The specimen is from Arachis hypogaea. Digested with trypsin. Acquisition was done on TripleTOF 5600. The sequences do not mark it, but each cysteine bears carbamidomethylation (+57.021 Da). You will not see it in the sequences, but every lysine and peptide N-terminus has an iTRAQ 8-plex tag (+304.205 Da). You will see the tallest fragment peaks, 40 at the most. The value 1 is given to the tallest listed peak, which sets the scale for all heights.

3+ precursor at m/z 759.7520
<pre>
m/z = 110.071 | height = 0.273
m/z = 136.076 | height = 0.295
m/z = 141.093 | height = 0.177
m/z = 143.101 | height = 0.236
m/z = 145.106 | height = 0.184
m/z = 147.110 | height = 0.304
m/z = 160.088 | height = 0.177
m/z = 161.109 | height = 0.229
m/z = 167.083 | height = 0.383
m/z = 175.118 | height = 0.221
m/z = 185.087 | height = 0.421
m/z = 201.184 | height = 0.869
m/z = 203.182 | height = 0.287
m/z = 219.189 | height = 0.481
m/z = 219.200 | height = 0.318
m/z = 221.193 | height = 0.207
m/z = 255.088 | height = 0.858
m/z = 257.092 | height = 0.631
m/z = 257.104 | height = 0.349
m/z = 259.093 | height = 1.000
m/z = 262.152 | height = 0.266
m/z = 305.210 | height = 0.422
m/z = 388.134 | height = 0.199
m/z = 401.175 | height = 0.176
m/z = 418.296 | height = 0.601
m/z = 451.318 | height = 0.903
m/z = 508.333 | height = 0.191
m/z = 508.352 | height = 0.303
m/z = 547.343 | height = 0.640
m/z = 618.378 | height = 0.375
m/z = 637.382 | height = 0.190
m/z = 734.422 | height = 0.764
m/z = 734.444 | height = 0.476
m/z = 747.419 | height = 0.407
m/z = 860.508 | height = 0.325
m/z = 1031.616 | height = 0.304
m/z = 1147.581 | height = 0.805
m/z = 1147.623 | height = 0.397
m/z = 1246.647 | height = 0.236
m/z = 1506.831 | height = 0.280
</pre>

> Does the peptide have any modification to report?
No modification to report.

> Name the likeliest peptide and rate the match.
LEAELGDDVPSLPEGK (confidence 99%)

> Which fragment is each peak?
* 418.30 = b1
* 451.32 = y1
* 508.33 = y2
* 547.34 = b2
* 618.38 = b3
* 637.38 = y3
* 734.44 = y4
* 747.42 = b4
* 860.51 = b5
* 1031.62 = y7
* 1147.58 = b8
* 1246.65 = b9